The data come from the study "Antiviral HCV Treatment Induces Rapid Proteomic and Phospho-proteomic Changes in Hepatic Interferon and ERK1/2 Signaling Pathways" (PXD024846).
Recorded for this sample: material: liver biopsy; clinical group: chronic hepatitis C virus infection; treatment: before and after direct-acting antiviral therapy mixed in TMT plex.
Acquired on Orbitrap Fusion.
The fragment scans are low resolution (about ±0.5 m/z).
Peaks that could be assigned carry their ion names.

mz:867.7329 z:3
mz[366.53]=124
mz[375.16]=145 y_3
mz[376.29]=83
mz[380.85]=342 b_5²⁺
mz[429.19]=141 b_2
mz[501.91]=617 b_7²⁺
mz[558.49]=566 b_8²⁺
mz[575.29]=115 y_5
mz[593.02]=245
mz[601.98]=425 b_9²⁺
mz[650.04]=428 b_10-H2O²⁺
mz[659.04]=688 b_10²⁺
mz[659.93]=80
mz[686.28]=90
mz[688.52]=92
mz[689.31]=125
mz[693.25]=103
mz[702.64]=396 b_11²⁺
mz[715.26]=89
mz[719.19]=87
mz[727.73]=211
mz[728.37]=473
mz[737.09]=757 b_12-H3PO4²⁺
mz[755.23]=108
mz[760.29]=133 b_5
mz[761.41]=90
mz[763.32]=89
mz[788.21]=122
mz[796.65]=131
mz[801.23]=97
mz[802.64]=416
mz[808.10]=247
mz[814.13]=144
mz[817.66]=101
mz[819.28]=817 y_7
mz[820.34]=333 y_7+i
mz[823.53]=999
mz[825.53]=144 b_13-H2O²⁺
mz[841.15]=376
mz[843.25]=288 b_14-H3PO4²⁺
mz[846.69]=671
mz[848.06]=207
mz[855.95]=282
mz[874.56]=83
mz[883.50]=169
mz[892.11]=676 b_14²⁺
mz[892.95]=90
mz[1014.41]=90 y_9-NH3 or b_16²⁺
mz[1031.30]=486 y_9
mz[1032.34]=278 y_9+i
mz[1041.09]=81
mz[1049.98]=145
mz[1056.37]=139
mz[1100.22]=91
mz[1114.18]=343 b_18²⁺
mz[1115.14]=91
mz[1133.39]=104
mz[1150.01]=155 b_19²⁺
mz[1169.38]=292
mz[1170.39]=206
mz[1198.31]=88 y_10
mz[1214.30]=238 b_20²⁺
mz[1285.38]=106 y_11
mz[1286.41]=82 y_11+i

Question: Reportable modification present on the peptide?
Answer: Yes, report a TMT 6/10/11-plex tag on the N-terminus, phosphorylation on S12 and oxidation on M16.

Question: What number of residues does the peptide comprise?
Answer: Its length is 21 residues.

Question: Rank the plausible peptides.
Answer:
1. [TMT6plex]-QAPPHIELSNSS[Phospho]PDPM[Oxidation]AEAER	0.85
2. [TMT6plex]-QAPPHIELSNS[Phospho]SPDPM[Oxidation]AEAER	0.10
Same sequence; the site is what is uncertain.

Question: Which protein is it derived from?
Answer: PALM2-AKAP2 fusion protein (PALM2AKAP2, Q9Y2D5), residues 341 to 361.

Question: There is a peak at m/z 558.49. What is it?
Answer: m/z 558.49 is identified as b_8²⁺, representing the first 8 residues (QAPPHIEL), charge 2+.